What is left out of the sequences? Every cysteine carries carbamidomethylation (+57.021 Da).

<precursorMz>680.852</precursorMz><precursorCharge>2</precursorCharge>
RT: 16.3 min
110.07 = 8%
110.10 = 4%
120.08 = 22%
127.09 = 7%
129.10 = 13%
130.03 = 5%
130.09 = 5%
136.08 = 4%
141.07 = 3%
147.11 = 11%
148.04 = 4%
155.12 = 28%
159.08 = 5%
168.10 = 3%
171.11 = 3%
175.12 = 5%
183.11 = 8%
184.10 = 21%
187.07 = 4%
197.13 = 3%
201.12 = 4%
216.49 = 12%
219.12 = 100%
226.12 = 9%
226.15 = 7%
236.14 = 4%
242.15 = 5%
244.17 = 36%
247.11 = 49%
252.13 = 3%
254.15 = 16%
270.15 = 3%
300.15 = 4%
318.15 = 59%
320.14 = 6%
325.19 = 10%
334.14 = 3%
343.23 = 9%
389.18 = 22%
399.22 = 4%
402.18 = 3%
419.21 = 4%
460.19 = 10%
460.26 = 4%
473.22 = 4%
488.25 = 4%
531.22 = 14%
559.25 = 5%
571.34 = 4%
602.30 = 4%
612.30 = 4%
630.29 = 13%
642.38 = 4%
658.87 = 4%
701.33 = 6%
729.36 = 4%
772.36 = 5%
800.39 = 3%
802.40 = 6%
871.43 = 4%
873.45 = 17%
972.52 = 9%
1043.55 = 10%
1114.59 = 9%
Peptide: M(ox)VAAVACAK(succ)VPK
Chance of being right: 99%
Close rivals: none
PTMs: oxidation on M1 and succinylation on K9
Molecular formula: C58H101N15O18S2
Theoretical neutral mass: 1359.6890 Da
Share of listed intensity explained: 68%
Bond coverage: 10 of 11
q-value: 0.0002
Protein's organism: Mus musculus
Explained peaks:
129.10	y1-H2O
130.09	y1-NH3
147.11	y1
171.11	internal VA
183.11	b2-CH4SO
197.13	internal VP
219.12	a2
226.15	y2-H2O
242.15	internal VAA
244.17	y2
247.11	b2
254.15	b3-CH4SO
300.15	internal AK(succ)
318.15	b3
325.19	b4-CH4SO
343.23	y3
389.18	b4
399.22	internal AK(succ)V
402.18	internal AVAC
460.19	internal CAK(succ)
460.26	a5
488.25	b5
531.22	internal ACAK(succ)
559.25	internal CAK(succ)V
571.34	y4
642.38	y5
802.40	y6
873.45	y7
972.52	y8
1043.55	y9
1114.59	y10

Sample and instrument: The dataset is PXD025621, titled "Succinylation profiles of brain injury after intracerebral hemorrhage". Derived from Mus musculus. The sample: strain: C57BL/6; material: brain tissue; treatment: sham (saline injection); time: 3 days after surgery; extract: succinyllysine-enriched peptides. Digestion protease: trypsin. Fragment spectra were generated by HCD and measured on Q Exactive HF.